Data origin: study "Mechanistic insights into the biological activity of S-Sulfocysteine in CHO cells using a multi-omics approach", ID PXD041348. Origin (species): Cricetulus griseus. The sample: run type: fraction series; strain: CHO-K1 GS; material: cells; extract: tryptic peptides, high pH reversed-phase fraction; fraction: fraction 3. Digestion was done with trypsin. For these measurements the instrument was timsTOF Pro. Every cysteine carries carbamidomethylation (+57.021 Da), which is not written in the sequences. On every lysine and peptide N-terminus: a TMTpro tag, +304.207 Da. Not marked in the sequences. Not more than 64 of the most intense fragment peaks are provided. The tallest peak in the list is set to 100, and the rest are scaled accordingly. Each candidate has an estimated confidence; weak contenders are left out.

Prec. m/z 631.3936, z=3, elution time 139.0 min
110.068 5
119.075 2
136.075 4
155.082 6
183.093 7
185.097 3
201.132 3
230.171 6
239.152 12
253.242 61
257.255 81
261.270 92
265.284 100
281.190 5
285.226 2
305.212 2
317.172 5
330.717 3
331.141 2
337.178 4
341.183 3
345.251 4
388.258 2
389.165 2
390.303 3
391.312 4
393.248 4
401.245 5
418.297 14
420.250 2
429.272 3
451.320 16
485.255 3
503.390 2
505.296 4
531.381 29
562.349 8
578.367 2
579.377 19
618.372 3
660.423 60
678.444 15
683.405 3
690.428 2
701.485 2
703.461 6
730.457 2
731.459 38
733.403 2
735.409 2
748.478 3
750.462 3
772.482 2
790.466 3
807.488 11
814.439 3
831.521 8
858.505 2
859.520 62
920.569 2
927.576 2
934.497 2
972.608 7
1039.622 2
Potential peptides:
  LLEAQILEVQK | 0.99
Intensity explained: 39%; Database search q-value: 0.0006; Precursor neutral mass: 1891.159 Da
Peak identities:
110.068 5 n/a
119.075 2 n/a
136.075 4 n/a
155.082 6 n/a
183.093 7 n/a
185.097 3 n/a
201.132 3 n/a
230.171 6 n/a
239.152 12 n/a
253.242 61 n/a
257.255 81 n/a
261.270 92 n/a
265.284 100 n/a
281.190 5 n/a
285.226 2 n/a
305.212 2 cleaved tag
317.172 5 n/a
330.717 3 n/a
331.141 2 n/a
337.178 4 n/a
341.183 3 n/a
345.251 4 n/a
388.258 2 n/a
389.165 2 n/a
390.303 3 a1
391.312 4 n/a
393.248 4 n/a
401.245 5 n/a
418.297 14 b1
420.250 2 n/a
429.272 3 n/a
451.320 16 y1
485.255 3 n/a
503.390 2 a2
505.296 4 n/a
531.381 29 b2
562.349 8 y2-NH3
578.367 2 n/a
579.377 19 y2
618.372 3 n/a
660.423 60 b3
678.444 15 y3
683.405 3 n/a
690.428 2 n/a
701.485 2 n/a
703.461 6 a4
730.457 2 n/a
731.459 38 b4
733.403 2 n/a
735.409 2 n/a
748.478 3 n/a
750.462 3 n/a
772.482 2 n/a
790.466 3 y4-NH3
807.488 11 y4
814.439 3 n/a
831.521 8 a5
858.505 2 n/a
859.520 62 b5
920.569 2 y5
927.576 2 n/a
934.497 2 n/a
972.608 7 b6
1039.622 2 n/a